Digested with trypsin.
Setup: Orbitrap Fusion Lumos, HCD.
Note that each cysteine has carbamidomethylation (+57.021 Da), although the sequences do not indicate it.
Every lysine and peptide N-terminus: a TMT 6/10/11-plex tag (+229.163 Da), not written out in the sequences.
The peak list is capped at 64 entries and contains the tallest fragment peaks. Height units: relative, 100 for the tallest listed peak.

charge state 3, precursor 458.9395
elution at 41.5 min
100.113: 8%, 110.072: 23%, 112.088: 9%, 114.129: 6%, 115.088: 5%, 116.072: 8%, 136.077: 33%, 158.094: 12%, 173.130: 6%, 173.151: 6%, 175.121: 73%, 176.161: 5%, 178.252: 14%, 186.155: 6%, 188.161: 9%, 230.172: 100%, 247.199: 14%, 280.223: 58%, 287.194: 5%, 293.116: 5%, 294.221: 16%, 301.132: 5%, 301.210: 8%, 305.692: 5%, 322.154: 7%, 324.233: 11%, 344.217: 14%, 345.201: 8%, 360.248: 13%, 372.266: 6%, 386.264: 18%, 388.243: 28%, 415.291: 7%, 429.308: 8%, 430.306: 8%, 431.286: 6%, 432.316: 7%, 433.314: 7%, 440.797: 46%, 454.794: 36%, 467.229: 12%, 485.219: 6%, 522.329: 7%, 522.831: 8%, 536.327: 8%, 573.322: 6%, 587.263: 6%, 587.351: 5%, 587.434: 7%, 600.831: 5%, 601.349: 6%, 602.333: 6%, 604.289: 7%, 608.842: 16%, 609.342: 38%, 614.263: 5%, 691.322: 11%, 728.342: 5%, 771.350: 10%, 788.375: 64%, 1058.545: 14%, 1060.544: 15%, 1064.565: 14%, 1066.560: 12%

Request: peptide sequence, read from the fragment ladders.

Neutral mass 1373.797 Da (precursor m/z 458.9395, 3+).

y ladder from the C-terminus, baseline water + proton = 19.018:
y1 175.121: +156.103 = R
y3 467.229: +292.108 = tentatively E + Y, order unknown
y4 604.289: +137.060 = H
y5 691.322: +87.033 = S
y6 788.375: +97.053 = P
The whole peptide (MH+) lies 586.43 above the last y ion, matching K(+229.16) with the terminal +229.16

Together the steps give KPSH{292.108}R, with each open stretch written as its mass.

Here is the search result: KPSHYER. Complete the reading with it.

YE accounts for the 292.108 gap (calc. 292.106).
The peptide's calculated mass is 1373.782 Da.

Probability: 0.99
Labelled peaks: cleaved tag at 230.172; y1 at 175.121; y6 at 788.375; b4^2 at 454.794; Imm-Y at 136.077; Imm-H at 110.072; b3^2 at 386.264; b1^2 at 294.221; y1-NH3 at 158.094; y3 at 467.229; y5 at 691.322; y6-NH3 at 771.350; Imm-R-NH3 at 112.088; b5^2 at 536.327; b1 at 587.434; y4 at 604.289; internal PSH at 322.154; internal PSHY at 485.219; y4-NH3 at 587.263; internal PSHYE at 614.263